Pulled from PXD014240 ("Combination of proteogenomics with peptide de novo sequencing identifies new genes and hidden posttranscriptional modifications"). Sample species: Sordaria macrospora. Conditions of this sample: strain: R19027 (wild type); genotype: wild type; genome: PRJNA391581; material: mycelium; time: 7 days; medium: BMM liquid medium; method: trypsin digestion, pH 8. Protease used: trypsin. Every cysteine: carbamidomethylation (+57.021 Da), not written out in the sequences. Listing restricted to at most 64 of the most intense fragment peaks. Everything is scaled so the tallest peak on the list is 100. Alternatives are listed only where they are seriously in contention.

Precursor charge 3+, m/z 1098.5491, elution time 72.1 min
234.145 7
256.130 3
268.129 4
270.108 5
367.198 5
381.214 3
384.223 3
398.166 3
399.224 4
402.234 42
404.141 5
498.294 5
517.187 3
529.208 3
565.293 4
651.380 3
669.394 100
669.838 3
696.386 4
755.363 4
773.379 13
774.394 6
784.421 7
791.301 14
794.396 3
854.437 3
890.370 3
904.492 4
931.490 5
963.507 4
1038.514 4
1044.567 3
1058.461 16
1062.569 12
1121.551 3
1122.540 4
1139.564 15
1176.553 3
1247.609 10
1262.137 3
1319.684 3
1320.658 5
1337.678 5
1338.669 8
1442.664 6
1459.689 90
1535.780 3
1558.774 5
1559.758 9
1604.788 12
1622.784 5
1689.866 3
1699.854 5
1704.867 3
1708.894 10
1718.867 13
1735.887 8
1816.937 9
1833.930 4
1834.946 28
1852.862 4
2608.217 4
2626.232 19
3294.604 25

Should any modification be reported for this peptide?
Yes; acetylation on the N-terminus.

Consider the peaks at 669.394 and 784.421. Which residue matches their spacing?
Gap of 115.027 observed, consistent with residue mass 115.027 for aspartate (D).

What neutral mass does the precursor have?
3292.625 Da, found by subtracting 1.00728 from the m/z and multiplying the difference by 3.

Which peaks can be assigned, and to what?
* 234.15 = y2+
* 402.23 = y4+
* 669.39 = y7+
* 784.42 = y8+
* 931.49 = y9+
* 1176.55 = y11+
* 1247.61 = y12+
* 1459.69 = y14+
* 1558.77 = y15+
* 517.19 = b5+
* 773.38 = b7+
* 1038.51 = b10+
* 1139.56 = b11+
* 1337.68 = b13+
* 1535.78 = b15+
* 1622.78 = b16+
* 1735.89 = b17+
* 1834.95 = b18+
* 384.22 = y4-H2O+
* 498.29 = y5-NH3+
* 651.38 = y7-H2O+
* 1442.66 = y14-NH3+
* 270.11 = b3-H2O+
* 755.36 = b7-H2O+
* 1121.55 = b11-H2O+
* 1122.54 = b11-NH3+
* 1319.68 = b13-H2O+
* 1320.66 = b13-NH3+
* 1604.79 = b16-H2O+
* 1718.87 = b17-NH3+
* 1816.94 = b18-H2O+
* 2608.22 = b25-NH3+
* 256.13 = int(PAS)
* 367.20 = int(PPAT)
* 398.17 = int(PDAN)
* 399.22 = int(PTSI)
* 404.14 = int(SSND)
* 529.21 = int(PDANM)

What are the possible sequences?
{"(ac)-ASSNDKKPPATPTPTSIVPDANMFDPGLPASK": "99%"}

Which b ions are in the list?
b5, b7, b10, b11, b13, b15, b16, b17 and b18.